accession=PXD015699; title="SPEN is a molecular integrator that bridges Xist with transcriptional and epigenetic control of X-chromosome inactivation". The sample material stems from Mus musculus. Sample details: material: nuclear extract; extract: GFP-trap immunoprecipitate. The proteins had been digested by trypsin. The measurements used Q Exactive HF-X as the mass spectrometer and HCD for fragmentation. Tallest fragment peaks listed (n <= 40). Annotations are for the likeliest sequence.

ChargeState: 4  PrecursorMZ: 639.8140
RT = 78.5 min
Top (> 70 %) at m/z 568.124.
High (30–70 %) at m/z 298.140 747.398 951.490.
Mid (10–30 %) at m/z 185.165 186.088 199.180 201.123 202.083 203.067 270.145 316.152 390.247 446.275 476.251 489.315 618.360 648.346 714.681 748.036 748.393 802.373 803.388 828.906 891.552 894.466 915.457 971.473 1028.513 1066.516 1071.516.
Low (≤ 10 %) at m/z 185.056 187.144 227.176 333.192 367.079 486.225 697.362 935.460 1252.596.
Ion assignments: 390.247 [y3], 489.315 [y4], 618.360 [y5], 747.398 [y6], 894.466 [y7], 951.490 [y8], 476.251 [y8++], 1066.516 [y9], 1252.596 [y10], 828.906 [y13++], 935.460 [y15++], 1071.516 [y18++], 714.681 [y18+++], 203.067 [b2], 316.152 [b3], 803.388 [b14++], 185.056 [b2-H2O], 298.140 [b3-H2O], 186.088 [internal NA], 201.123 [internal SI], 202.083 [internal SN]
Candidate sequences:
1) DSIVSNANVKEFWDGFEEVSKR 0.99
Error: -0.9 ppm | Matched intensity: 53% | Bond coverage: 13 of 21 | Source protein: Probable JmjC domain-containing histone demethylation protein 2C (Jmjd1c, Q69ZK6) | Observed mass: 2555.227 Da | Residues whose order the peaks leave open: D1-S2, S5-A7, N8-V9, K10-F12, S20-R22